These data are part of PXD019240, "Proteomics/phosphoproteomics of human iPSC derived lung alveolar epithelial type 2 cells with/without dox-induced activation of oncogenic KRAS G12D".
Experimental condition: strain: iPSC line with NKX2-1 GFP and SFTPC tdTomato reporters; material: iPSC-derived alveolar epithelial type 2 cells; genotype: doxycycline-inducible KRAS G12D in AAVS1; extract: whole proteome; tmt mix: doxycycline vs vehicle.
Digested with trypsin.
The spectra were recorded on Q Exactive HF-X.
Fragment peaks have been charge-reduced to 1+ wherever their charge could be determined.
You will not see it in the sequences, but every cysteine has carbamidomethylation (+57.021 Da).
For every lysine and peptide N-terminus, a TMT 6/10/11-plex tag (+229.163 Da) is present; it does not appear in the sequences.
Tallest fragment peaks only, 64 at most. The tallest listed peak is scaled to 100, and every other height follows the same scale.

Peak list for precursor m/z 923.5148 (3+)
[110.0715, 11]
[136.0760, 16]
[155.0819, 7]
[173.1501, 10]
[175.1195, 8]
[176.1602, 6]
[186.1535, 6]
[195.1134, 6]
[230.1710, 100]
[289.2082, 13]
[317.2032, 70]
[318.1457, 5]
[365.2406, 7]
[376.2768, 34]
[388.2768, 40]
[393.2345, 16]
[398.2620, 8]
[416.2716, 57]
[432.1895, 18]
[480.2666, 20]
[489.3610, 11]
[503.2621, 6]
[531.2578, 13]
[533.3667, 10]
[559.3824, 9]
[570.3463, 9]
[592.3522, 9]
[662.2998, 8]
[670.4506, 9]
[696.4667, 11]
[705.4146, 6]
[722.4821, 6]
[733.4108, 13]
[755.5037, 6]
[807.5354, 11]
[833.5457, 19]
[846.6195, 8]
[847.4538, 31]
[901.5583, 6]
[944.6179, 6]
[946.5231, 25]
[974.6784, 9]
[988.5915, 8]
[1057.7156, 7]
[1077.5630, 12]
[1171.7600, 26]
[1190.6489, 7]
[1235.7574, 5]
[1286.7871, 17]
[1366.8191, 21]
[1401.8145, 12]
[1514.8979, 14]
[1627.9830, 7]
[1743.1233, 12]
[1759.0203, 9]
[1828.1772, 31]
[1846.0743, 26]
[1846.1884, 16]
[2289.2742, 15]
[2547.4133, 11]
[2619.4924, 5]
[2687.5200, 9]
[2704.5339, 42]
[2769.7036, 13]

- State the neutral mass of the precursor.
  Neutral mass = 3 × (m/z − 1.00728) = 2767.523 Da.

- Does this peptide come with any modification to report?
  Yes. Modification entry: oxidation on M14.

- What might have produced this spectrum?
  1) SVPGYNVMILDDNM(+15.99)QKLK (99%)

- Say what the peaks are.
  136.08 imm Y, 230.17 cleaved tag, 289.21 a1, 317.20 b1, 318.15 PGY internal, 376.28 y1, 388.28 a2, 398.26 b2-H2O, 416.27 b2, 432.19 PGYN internal, 489.36 y2, 531.26 PGYNV internal, 570.35 b4, 662.30 PGYNVM internal, 705.41 a5, 733.41 b5, 846.62 y3, 847.45 b6, 946.52 b7, 974.68 y4, 1057.72 y5-CH4SO, 1077.56 b8, 1171.76 y6-CH4SO, 1190.65 b9, 1235.76 y6, 1286.79 y7-CH4SO, 1401.81 y8-CH4SO, 1514.90 y9-CH4SO, 1627.98 y10-CH4SO, 1759.02 y11-CH4SO, 2289.27 y16-CH4SO

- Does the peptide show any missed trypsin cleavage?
  1 left uncut: after K16.

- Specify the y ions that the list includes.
  y1, y2, y3, y4 and y6.

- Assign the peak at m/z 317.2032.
  The peak at m/z 317.2032 is assigned to b1, which represents the first residue (S), charge 1+.

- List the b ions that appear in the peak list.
  b1, b2, b4, b5, b6, b7, b8 and b9.